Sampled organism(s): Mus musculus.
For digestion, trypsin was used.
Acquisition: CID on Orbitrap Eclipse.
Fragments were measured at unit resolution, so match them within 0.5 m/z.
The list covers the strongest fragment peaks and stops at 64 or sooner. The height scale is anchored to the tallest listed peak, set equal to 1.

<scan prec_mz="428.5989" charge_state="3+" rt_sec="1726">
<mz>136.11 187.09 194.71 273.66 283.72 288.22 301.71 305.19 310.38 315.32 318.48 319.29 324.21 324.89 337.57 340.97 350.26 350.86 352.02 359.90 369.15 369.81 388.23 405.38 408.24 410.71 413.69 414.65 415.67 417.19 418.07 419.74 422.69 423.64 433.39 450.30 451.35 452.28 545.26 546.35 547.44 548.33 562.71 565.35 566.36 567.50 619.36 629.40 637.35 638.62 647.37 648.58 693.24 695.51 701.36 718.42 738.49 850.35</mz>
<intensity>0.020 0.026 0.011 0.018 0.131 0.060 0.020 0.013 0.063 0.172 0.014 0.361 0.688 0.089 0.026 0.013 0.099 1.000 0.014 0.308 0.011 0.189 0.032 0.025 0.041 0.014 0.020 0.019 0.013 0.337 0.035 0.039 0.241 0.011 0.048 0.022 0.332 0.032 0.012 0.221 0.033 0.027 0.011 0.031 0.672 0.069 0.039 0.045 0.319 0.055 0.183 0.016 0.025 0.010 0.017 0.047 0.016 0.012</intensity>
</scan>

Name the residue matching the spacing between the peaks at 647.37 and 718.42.
The separation is 71.05, consistent with alanine (A) at residue mass 71.04.

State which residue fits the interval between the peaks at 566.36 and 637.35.
Spacing 70.99 -> alanine (A), residue mass 71.04.

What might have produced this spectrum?
[TMTpro]-LTGAADK[TMTpro]
Match confidence: high

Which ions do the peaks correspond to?
451.35 is y1; 566.36 is y2; 283.72 is y2^2; 637.35 is y3; 319.29 is y3^2; 647.37 is b4; 324.21 is b4^2; 718.42 is b5; 359.90 is b5^2; 417.19 is b6^2; 619.36 is y3-18; 629.40 is b4-18; 315.32 is b4-18^2; 350.86 is b5-18^2; 408.24 is b6-18^2; 422.69 is parent-18^3; 452.28 is y1+i; 567.50 is y2+i

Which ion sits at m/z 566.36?
That peak, m/z 566.36, is y2: the last 2 residues (DK), charge 1+.

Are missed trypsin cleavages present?
No.